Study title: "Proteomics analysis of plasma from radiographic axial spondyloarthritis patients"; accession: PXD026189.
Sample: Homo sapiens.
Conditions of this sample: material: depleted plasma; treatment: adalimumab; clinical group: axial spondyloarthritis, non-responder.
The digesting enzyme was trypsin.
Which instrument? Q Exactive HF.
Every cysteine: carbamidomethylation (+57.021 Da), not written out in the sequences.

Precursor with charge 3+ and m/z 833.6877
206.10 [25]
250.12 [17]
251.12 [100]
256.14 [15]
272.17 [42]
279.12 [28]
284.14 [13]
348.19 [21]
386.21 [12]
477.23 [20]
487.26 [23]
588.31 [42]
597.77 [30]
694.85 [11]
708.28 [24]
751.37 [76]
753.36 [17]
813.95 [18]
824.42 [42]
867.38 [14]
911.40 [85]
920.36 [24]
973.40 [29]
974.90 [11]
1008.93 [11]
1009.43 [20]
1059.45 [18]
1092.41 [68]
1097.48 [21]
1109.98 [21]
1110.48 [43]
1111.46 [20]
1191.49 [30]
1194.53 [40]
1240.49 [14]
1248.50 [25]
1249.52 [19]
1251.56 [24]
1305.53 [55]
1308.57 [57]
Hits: {"NYCRNPDGDVGGPWCYTTNPR": 0.99}
Mods: only the fixed ones | Chemical formula: C105H151N33O35S2 | Calculated monoisotopic mass: 2498.0492 Da | Precursor error: -3.2 ppm | Intensity explained: 61% | Bonds covered: 14 of 20 | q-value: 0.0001 | Neutral mass: 2498.041 Da | Stretches of unproven order: N1-Y2, C3-N5, P6-D7, G8-D9, P20-R21
Annotation:
y2	272.17
y3	386.21
y4	487.26
y5	588.31
y6	751.37
y7	911.40
y8	1097.48
y9	1194.53
y9++	597.77
y10	1251.56
y11	1308.57
y19++	1111.46
b5	708.28
b7	920.36
b9	1092.41
b10	1191.49
b11	1248.50
b12	1305.53
a2	250.12
internal PW-CO	256.14
internal PW	284.14